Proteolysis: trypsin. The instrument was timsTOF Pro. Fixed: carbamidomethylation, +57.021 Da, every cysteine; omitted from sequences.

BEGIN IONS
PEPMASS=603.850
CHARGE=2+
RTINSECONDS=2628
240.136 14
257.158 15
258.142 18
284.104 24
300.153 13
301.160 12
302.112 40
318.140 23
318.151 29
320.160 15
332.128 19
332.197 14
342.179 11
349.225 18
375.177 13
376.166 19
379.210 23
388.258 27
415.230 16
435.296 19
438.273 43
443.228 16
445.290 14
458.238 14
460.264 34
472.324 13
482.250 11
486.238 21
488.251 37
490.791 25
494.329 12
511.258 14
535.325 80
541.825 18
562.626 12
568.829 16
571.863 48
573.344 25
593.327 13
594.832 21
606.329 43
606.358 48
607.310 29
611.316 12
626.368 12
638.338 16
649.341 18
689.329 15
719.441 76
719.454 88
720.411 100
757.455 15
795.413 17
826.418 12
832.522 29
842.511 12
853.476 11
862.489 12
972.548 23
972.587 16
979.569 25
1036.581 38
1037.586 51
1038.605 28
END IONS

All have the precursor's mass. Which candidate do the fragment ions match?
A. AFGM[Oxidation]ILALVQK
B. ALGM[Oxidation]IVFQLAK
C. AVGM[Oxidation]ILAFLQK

C = AVGM[Oxidation]ILAFLQK.

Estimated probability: 0.99
Fragment matches: y4 at 535.325, y6 at 719.441, y5 at 606.358, y9 at 1036.581, b5 at 488.251, y7 at 832.522, y3 at 388.258, y8 at 979.569, y2-NH3 at 258.142, y9-CH4SO at 972.587, y2-H2O at 257.158, internal LAF at 332.197, b4 at 375.177